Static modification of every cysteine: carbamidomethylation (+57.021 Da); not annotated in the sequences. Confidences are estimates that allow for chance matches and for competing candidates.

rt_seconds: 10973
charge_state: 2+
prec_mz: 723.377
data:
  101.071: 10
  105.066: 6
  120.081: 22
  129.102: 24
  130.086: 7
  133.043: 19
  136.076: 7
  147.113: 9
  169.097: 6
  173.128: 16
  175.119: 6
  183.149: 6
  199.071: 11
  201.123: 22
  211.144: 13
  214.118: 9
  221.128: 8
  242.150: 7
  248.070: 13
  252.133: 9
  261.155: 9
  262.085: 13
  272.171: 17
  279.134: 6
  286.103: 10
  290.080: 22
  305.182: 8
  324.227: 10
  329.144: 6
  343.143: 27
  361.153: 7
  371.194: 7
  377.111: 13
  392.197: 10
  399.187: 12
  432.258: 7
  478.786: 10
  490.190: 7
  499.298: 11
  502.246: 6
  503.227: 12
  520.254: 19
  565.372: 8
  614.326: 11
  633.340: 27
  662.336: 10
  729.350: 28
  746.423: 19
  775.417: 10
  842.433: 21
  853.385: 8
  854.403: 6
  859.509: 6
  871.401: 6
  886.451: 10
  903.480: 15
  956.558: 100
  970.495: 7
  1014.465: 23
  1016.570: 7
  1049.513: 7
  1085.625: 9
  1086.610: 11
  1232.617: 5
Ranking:
#1 ISCEPLIIQMNK: secure
Modifications: only the fixed ones
Molecular formula: C62H108N16O19S2
Calculated monoisotopic mass: 1444.7418 Da
Cleavages seen: 10 of 11
Taxon: Homo sapiens
Order taken from the database: I1-S2
Peak identities: 101.071 = immonium Q, 129.102 = y1-H2O, 130.086 = y1-NH3, 133.043 = immonium C(cam), 147.113 = y1, 173.128 = a2, 201.123 = b2, 261.155 = y2, 324.227 = int(PLI), 343.143 = b3-H2O, 361.153 = b3, 377.111 = int(SCE), 392.197 = y3, 478.786 = y8++, 490.190 = b4, 502.246 = y4-H2O, 503.227 = y4-NH3, 520.254 = y4, 565.372 = int(PLIIQ), 633.340 = y5, 746.423 = y6, 859.509 = y7, 956.558 = y8

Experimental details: The specimen is from Homo sapiens. The sample: material: cell line; strain: PEO4. The data were collected using HCD fragmentation.